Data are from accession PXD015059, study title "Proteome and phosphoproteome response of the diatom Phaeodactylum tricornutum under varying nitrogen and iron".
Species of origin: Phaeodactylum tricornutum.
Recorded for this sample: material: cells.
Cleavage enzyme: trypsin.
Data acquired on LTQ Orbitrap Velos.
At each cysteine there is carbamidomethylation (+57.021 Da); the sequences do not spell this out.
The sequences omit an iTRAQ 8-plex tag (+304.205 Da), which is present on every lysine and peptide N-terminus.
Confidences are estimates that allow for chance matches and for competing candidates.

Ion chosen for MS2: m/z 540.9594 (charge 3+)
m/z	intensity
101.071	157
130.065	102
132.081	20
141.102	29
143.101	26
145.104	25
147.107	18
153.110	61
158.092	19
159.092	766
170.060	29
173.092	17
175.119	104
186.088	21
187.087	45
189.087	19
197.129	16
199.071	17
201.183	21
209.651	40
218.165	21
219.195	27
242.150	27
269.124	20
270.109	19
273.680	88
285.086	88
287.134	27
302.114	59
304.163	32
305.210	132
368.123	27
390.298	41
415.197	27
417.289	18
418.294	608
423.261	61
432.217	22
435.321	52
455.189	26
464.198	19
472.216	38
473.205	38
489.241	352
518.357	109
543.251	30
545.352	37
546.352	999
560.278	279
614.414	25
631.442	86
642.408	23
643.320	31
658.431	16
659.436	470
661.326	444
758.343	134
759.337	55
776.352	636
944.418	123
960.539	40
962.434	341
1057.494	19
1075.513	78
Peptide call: LQLWDTAGQER, 50%; alternatively LQIWDTAGQER, 50%
Leucine and isoleucine cannot be told apart here.
Annotation (first sequence): 101.071 [immonium Q] | 158.092 [y1-NH3] | 159.092 [immonium W] | 173.092 [int(TA)] | 175.119 [y1] | 186.088 [int(GQ)] | 242.150 [int(QL)] | 287.134 [y2-NH3] | 302.114 [int(WD)] | 304.163 [y2] | 305.210 [cleaved tag] | 390.298 [a1] | 415.197 [y3-NH3] | 418.294 [b1] | 432.217 [y3] | 472.216 [y4-NH3] | 473.205 [y8-NH3²⁺] | 489.241 [y4] | 518.357 [a2] | 543.251 [y5-NH3] | 546.352 [b2] | 560.278 [y5] | 631.442 [a3] | 642.408 [b3-NH3] | 643.320 [y6-H2O] | 659.436 [b3] | 661.326 [y6] | 758.343 [y7-H2O] | 759.337 [y7-NH3] | 776.352 [y7] | 944.418 [y8-H2O] | 960.539 [b5] | 962.434 [y8] | 1057.494 [y9-H2O] | 1075.513 [y9]